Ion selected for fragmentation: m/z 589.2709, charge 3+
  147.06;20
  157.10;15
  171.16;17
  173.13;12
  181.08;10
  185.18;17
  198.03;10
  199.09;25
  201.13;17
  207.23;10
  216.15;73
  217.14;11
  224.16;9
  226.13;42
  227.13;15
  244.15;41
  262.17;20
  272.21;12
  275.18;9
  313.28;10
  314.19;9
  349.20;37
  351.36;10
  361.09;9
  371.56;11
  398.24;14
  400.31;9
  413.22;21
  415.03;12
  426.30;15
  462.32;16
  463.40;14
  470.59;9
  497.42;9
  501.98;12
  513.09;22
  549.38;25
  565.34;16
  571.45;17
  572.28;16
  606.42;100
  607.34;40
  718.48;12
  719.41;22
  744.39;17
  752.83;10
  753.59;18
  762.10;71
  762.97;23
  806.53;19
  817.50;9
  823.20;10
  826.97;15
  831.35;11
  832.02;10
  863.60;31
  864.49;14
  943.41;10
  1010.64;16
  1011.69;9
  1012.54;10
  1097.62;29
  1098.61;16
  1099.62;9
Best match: NESSNHSFGSLGSLSDK (prob. 0.99)
Mods: none; Molecular formula: C72H112N22O30; Calculated monoisotopic mass: 1764.7915 Da; Explained intensity: 55%; Bonds covered: 13 of 16; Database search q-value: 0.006; Species: Homo sapiens; Termini: one end was not made by the enzyme; Stretches of unproven order: N1-E2, S4-H6
What each peak is:
y1: 147.06
a2: 216.15
b2-H2O: 226.13
b2: 244.15
y2: 262.17
y5²⁺: 275.18
y3: 349.20
y4: 462.32
y5: 549.38
y6: 606.42
y6+i: 607.34
y14²⁺: 718.48
y7: 719.41
b15²⁺ or y15-H2O²⁺: 752.83
y15²⁺: 762.10
y8: 806.53
y9: 863.60
y9+i: 864.49
y10: 1010.64
y10+i: 1011.69
y11: 1097.62
y11+i: 1098.61

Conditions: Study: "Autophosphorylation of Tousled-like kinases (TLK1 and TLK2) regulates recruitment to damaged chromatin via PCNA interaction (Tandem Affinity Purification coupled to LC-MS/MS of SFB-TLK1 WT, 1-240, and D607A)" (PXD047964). This sample is of Homo sapiens origin. Protein cleavage by trypsin. Acquisition was done on Orbitrap Fusion Lumos. Fragment tolerance: 0.5 m/z.